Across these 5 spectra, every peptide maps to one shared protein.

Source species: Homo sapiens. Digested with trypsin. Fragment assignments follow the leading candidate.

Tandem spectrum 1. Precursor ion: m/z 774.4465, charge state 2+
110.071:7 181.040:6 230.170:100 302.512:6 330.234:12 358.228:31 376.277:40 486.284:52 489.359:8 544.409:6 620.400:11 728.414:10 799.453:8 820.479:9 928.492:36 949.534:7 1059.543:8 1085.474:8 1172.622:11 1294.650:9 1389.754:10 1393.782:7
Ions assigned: 376.277 is y1 +K(+229.16), 489.359 is y2 +I, 620.400 is y3 +M, 820.479 is y5 +AE, 949.534 is y6 +E, 358.228 is b1 +(+229.16)-Q, 486.284 is b2 +Q, 728.414 is b4 +IE, 799.453 is b5 +A, 928.492 is b6 +E, 1059.543 is b7 +M, 1172.622 is b8 +I, 330.234 is a1, 230.170 is intact tag
Rank 1: (+229.16)-QQIEAEMIK(+229.16) (confident, 99%)

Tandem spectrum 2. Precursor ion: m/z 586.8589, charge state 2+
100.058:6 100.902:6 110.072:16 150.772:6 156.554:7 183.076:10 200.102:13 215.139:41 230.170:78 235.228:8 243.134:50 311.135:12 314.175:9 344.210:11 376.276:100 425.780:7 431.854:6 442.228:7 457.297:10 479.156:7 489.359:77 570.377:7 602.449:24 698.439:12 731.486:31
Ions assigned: 376.276 is y1 +K(+229.16), 489.359 is y2 +L, 602.449 is y3 +L, 731.486 is y4 +E, 243.134 is b2 +IE, 314.175 is b3 +A, 442.228 is b4 +Q, 215.139 is a2, 200.102 is int. AQ, 230.170 is intact tag
Rank 1: IEAQELLK(+229.16) (confident, 99%)

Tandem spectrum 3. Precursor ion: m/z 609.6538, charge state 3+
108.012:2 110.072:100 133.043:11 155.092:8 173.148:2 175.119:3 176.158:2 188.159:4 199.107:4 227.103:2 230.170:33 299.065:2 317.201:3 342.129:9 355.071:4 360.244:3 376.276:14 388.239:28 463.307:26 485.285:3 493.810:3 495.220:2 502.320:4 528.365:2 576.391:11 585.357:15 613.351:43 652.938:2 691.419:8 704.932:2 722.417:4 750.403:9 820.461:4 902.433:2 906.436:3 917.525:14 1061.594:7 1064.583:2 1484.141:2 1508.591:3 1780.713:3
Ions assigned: 376.276 is y1 +K(+229.16), 463.307 is y2 +S, 576.391 is y3 +I, 691.419 is y4 +D, 820.461 is y5 +E, 317.201 is b1 +(+229.16)-S, 388.239 is b2 +A, 613.351 is b4 +PQ, 750.403 is b5 +H, 360.244 is a2, 585.357 is a4, 722.417 is a5, 199.107 is int. PE-CO, 227.103 is int. PE, 342.129 is int. PED, 110.072 is imm. H, 133.043 is imm. C(cam), 230.170 is intact tag
Rank 1: (+229.16)-SAPQHC(+57.02)PEDISK(+229.16) (confident, 99%)

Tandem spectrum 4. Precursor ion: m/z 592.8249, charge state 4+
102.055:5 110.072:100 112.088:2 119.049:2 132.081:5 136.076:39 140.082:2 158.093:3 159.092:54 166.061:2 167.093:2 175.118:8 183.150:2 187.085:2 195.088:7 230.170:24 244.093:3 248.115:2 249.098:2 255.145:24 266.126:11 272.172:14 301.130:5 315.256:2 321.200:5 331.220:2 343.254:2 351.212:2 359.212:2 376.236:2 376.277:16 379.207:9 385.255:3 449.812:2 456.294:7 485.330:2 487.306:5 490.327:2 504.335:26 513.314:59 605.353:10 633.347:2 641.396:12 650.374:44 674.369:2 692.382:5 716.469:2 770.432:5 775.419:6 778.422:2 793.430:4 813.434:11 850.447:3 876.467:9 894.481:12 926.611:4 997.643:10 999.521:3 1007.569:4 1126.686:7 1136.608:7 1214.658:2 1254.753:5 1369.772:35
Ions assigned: 175.118 is y1 +R, 272.172 is y2 +P, 385.255 is y3 +I, 456.294 is y4 +A, 513.314 is y5 +G, 650.374 is y6 +H, 813.434 is y7 +Y, 999.521 is y8 +W, 359.212 is b1 +(+229.16)-E, 716.469 is b2 +K(+229.16), 926.611 is b4 +PL, 997.643 is b5 +A, 1126.686 is b6 +E, 1254.753 is b7 +Q, 1369.772 is b8 +D, 778.422 is b9^2+ +W, 158.093 is y1-NH3, 255.145 is y2-NH3, 633.347 is y6-NH3, 490.327 is b5-H2O^2+, 331.220 is a1, 167.093 is int. HG-CO, 195.088 is int. HG, 244.093 is int. QD, 266.126 is int. HGA, 301.130 is int. YH, 379.207 is int. HGAI, 102.055 is imm. E, 110.072 is imm. H, 112.088 is imm. R-NH3, 136.076 is imm. Y, 159.092 is imm. W, 230.170 is intact tag
Rank 1: (+229.16)-EK(+229.16)PLAEQDWYHGAIPR (confident, 99%)

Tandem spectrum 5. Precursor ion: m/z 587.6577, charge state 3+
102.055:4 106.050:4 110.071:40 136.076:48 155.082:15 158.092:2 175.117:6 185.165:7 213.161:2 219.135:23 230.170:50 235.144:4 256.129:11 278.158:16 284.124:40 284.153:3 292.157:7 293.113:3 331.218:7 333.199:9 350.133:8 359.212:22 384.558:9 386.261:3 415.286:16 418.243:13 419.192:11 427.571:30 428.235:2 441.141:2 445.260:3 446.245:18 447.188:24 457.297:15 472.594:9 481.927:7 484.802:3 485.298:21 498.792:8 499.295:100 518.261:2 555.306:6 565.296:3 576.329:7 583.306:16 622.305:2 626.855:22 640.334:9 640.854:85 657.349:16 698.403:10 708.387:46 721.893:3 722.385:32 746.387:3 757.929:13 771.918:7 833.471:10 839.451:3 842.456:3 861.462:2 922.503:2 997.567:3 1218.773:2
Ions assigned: 106.050 is y1 +S, 219.135 is y2 +L, 359.212 is b1 +(+229.16)-E, 446.245 is b2 +S, 583.306 is b3 +H, 292.157 is b3^2+, 640.334 is b4 +G, 499.295 is b5^2+ +K(+229.16), 576.329 is b7^2+ +PG, 640.854 is b8^2+ +E, 722.385 is b9^2+ +Y, 771.918 is b10^2+ +V, 428.235 is b2-H2O, 565.296 is b3-H2O, 331.218 is a1, 418.243 is a2, 555.306 is a3, 155.082 is int. PG, 185.165 is int. VL-CO, 213.161 is int. VL, 284.124 is int. PGE, 293.113 is int. EY, 350.133 is int. GEY, 415.286 is int. GK(+229.16), 447.188 is int. PGEY, 102.055 is imm. E, 110.071 is imm. H, 136.076 is imm. Y, 230.170 is intact tag
Rank 1: (+229.16)-ESHGK(+229.16)PGEYVLS (confident, 99%)

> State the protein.
Tyrosine-protein kinase Fer (FER, P16591).

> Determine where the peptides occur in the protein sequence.
QQIEAEMIK (119-127), EKPLAEQDWYHGAIPR (452-467), IEAQELLK (468-475), ESHGKPGEYVLS (484-495), SAPQHCPEDISK (780-791).

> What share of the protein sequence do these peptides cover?
Residue count: 57 covered of 822 total (7%).